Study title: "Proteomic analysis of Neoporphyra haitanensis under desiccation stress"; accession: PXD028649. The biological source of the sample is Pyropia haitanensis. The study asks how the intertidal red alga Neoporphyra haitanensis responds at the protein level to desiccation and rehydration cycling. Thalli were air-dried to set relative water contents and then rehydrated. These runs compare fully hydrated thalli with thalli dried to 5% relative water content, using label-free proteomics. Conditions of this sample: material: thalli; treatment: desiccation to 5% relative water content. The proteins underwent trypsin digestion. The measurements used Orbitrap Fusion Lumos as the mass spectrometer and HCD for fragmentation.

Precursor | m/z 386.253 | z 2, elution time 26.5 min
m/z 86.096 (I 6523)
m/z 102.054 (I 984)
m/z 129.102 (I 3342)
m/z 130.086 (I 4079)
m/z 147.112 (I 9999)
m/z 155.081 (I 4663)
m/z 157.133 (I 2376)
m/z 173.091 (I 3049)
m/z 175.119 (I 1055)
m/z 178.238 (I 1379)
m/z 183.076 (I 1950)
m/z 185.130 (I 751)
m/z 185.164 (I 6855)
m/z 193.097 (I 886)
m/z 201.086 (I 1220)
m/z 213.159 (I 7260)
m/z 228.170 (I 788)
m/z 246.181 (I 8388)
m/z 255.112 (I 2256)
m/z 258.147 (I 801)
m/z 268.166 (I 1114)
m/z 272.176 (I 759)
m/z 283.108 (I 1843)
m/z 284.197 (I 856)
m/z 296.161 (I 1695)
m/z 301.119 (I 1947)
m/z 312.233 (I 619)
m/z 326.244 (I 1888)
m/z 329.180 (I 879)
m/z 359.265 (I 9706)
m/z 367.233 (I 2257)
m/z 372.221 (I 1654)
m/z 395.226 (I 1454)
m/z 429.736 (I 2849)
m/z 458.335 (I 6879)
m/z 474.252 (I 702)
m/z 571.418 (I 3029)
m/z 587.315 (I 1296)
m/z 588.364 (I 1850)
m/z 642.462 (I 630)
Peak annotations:
147.11 y1 +K
246.18 y2 +V
359.27 y3 +L
458.34 y4 +V
571.42 y5 +L
642.46 y6 +A
201.09 b2 +EA
129.10 y1-H2O
130.09 y1-NH3
228.17 y2-H2O
183.08 b2-H2O
296.16 b3-H2O
395.23 b4-H2O
102.05 a1
173.09 a2
157.13 internal AL-CO
185.13 internal AL
185.16 internal LV-CO
213.16 internal LV
284.20 internal ALV
326.24 internal LVL
86.10 L/I immonium
Assignment: EALVLVK 0.99
Mods: none; Monoisotopic mass: 770.4902 Da; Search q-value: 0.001; Source protein: Uncharacterized protein (I4F81_004157, A0ACC3BU52); Protein positions: 44-50; Precursor neutral mass: 770.491 Da